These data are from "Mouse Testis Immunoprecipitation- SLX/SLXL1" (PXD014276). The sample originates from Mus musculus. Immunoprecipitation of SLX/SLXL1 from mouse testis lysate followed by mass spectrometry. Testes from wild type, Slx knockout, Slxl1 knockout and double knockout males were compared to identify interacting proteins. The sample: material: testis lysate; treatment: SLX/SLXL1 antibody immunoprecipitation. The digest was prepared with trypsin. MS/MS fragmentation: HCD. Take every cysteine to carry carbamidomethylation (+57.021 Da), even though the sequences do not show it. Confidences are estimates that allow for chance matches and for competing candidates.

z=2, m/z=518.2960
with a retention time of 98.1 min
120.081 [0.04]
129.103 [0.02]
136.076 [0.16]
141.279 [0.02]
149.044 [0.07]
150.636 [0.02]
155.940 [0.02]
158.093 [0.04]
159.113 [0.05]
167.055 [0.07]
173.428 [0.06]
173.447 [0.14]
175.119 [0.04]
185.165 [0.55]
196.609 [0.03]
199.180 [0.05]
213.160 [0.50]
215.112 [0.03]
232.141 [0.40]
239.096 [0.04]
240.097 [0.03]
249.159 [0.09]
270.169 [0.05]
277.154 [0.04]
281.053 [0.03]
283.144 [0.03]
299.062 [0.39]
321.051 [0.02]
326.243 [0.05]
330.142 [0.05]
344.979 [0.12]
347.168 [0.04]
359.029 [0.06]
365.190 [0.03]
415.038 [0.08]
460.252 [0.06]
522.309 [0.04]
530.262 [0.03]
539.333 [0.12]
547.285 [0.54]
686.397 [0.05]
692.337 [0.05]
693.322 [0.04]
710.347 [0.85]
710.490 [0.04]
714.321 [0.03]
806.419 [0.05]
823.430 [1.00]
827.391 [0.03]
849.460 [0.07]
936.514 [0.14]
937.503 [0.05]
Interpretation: VLLYSLDGR 99%
PTMs: none
Elemental formula: C47H78N12O14
Calculated monoisotopic mass: 1034.5760 Da
Precursor error: +1.4 ppm
Share of listed intensity explained: 71%
Bonds covered: 8 of 8
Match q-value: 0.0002
Protein match: WD repeat-containing protein WRAP73 (Wrap73, Q9JM98)
Residues: 204-212
Observed mass: 1034.577 Da
Stretches of unproven order: none
What each peak is: 175.119 is y_1, 232.141 is y_2, 347.168 is y_3, 460.252 is y_4, 547.285 is y_5, 710.347 is y_6, 823.430 is y_7, 936.514 is y_8, 213.160 is b_2, 326.243 is b_3, 158.093 is y_1-NH3, 215.112 is y_2-NH3, 330.142 is y_3-NH3, 530.262 is y_5-NH3, 692.337 is y_6-H2O, 693.322 is y_6-NH3, 185.165 is a_2, 249.159 is internal-LY-CO, 277.154 is internal-LY, 136.076 is imm Y